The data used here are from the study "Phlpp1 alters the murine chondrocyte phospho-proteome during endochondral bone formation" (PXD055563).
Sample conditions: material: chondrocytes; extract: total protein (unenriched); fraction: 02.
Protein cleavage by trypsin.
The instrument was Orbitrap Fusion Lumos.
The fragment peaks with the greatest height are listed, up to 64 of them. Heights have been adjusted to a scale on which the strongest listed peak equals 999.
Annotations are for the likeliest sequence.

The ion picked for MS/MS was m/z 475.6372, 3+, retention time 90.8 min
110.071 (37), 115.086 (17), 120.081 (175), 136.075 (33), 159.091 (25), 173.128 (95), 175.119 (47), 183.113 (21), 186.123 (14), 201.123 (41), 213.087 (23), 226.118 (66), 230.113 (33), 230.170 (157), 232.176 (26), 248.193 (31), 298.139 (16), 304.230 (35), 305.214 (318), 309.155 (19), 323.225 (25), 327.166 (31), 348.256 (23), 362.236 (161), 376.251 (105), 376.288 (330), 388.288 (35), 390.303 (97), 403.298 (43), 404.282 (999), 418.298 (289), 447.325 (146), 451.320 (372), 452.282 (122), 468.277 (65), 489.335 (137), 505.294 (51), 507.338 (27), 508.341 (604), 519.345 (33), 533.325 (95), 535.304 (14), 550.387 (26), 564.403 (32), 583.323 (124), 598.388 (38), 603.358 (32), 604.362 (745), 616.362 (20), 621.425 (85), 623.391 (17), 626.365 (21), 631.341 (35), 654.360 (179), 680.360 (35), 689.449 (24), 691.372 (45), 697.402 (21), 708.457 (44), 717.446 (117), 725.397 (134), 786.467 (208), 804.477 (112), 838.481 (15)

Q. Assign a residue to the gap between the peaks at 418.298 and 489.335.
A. Gap: 71.037 | Match: alanine (A) | Residue mass: 71.037

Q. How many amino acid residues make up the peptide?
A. 8 residues in total.

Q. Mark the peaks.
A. y1 451.32 | y2 508.34 | y3 621.43 | y4 708.46 | b1 418.30 | b2 489.34 | b3 604.36 | b4 717.45 | b5 804.48 | b5-H2O 786.47 | a1 390.30 | a4 689.45 | whole tag 305.21

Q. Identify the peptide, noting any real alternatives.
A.
* [TMTpro]-LADISLGK[TMTpro] | 99%